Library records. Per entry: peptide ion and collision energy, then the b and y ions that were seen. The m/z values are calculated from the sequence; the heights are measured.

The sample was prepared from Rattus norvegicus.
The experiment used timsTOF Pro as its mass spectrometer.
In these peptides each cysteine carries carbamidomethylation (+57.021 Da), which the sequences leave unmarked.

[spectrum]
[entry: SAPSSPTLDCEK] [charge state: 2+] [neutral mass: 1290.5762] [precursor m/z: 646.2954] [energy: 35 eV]
       MZ       int     label
-----------------------------
  436.186        30        y3
  551.213        88        y4
  664.297        35        y5
  862.398        57        y7
  949.430        93        y8
 1036.462       100        y9
 1133.514        62       y10

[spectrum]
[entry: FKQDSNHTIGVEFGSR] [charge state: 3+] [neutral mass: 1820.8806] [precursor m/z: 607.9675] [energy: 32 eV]
       MZ       int     label
-----------------------------
  466.241        63        y4
  479.723        95      b8^2
  536.265       100      b9^2
  551.786        92     y10^2
  595.283        43        y5
  652.323        95     y12^2
  694.352        48        y6
  709.837        72     y13^2
  720.331        92        b6
  751.373        39        y7
  752.365        56     b13^2
  773.866        53     y14^2
  857.390        28        b7
  864.457        70        y8
  965.505        79        y9

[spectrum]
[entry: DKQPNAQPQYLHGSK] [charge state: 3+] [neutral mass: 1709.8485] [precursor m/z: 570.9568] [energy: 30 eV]
       MZ       int     label
-----------------------------
  244.129        78        b2
  292.145        99      b5^2
  372.188        91        b3
  428.225        65        y4
  465.246        63      y8^2
  529.275        38      y9^2
  541.309        53        y5
  583.283        47        b5
  621.815        77     y11^2
  654.321        98        b6
  670.341        69     y12^2
  704.373        53        y6
  734.371       100     y13^2
  782.379        11        b7
  832.431        52        y7
  929.484        59        y8
 1007.490         8        b9

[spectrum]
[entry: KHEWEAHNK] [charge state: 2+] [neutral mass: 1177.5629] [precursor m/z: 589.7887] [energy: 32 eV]
       MZ       int     label
-----------------------------
  395.204        42        b3
  398.215       100        y3
  469.252        58        y4
  581.283        90        b4
  598.294        83        y5
  710.326        48        b5
  781.363        42        b6
  784.374        21        y6
  913.416        83        y7
  918.422        31        b7
 1032.465        46        b8
 1050.475        46        y8

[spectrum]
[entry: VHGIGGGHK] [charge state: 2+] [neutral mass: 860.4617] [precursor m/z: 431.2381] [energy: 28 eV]
       MZ       int     label
-----------------------------
  237.135        59        b2
  341.193        77        y3
  398.215        51        y4
  455.236        69        y5
  568.320        59        y6
  578.305        26        b7
  625.342       100        y7
  715.363        37        b8
  762.401        28        y8

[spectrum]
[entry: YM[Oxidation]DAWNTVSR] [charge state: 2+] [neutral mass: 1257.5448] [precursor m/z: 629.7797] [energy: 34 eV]
       MZ       int     label
-----------------------------
  311.106        67        b2
  361.219        93        y3
  426.133        50        b3
  462.267        89        y4
  497.170        86        b4
  576.310        68        y5
  683.249        70        b5
  762.389        71        y6
  833.426        47        y7
  948.453       100        y8
 1095.489        36        y9

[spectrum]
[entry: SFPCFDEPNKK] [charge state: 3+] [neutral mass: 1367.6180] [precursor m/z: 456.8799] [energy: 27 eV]
       MZ       int     label
-----------------------------
  275.208        75        y2
  439.224        54      y7^2
  486.303        28        y4
  519.240        78      y8^2
  567.766       100      y9^2
  615.346        57        y5
  639.260        59        b5
  877.441        71        y7
 1037.472        52        y8